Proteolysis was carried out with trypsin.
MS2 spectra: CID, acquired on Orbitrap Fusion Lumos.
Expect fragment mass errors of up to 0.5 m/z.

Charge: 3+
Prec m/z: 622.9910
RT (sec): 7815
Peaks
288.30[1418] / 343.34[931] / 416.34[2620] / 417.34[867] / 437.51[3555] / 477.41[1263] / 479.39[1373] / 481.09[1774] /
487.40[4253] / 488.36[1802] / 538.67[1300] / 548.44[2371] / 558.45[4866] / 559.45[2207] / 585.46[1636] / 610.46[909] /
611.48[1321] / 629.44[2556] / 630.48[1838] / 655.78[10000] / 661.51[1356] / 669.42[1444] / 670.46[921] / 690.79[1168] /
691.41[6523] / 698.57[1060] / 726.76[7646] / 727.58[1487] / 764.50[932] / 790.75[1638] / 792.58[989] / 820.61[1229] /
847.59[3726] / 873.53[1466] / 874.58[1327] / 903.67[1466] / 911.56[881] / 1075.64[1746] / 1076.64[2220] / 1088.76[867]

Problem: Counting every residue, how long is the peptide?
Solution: A total of 15 residues.

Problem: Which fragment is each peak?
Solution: 288.30 y2, 416.34 y3, 417.34 y3 isotope, 437.51 b6 2+, 481.09 b7 2+, 487.40 y4, 488.36 y4 isotope, 538.67 b8 2+, 558.45 y5, 559.45 y5 isotope, 629.44 y6, 655.78 b10 2+, 669.42 b4, 690.79 b11 2+, 726.76 b12 2+, 790.75 b13 2+, 792.58 y7, 873.53 b6, 1075.64 b8

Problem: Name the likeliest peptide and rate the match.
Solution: (tmt)-NPDLGFSDYAAAQLR
Estimated confidence: confident